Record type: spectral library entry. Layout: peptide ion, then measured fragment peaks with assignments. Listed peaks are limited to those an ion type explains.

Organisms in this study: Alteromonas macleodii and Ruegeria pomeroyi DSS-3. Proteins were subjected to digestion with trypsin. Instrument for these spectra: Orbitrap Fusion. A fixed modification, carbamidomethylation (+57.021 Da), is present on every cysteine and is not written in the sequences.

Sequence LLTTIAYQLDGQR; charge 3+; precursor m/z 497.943
950.4696	22 <y8>
879.4327	22 <y7>
716.3719	29 <y6>
699.3408	27 <y6-NH3>
588.3090	77 <y5>
475.2242	66 <y4>
411.2587	16 <b4-H2O>
360.1982	100 <y3>
227.1749	41 <b2>
215.1385	46 <int LT>
199.1801	93 <a2>
197.1281	21 <int LT-H2O>
187.1436	16 <int LT-CO>
175.1188	58 <y1>
Certainty: 99%

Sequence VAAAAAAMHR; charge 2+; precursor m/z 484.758
869.4396	24 <y9>
798.4042	80 <y8>
727.3677	59 <y7>
656.3303	90 <y6>
585.2936	77 <y5>
514.2562	48 <y4>
443.2194	19 <y3>
435.2242	8 <y9++>
399.7049	12 <y8++>
364.1877	11 <y7++>
328.6685	17 <y6++>
313.1868	13 <b4>
312.1805	11 <y2>
295.1514	9 <y2-NH3>
293.1496	9 <y5++>
285.1919	9 <a4>
285.1558	23 <int AAAA>
242.1500	59 <b3>
214.1189	38 <int AAA>
175.1193	36 <y1>
171.1131	100 <b2>
Certainty: 99%

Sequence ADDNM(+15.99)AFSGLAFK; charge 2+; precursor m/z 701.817
923.4876	25 <y9-CH4SO>
840.4568	100 <y8>
769.4196	84 <y7>
622.3521	87 <y6>
535.3213	33 <y5>
365.2181	75 <y3>
294.1798	95 <y2>
187.0710	45 <b2>
159.0760	26 <a2>
Certainty: 99%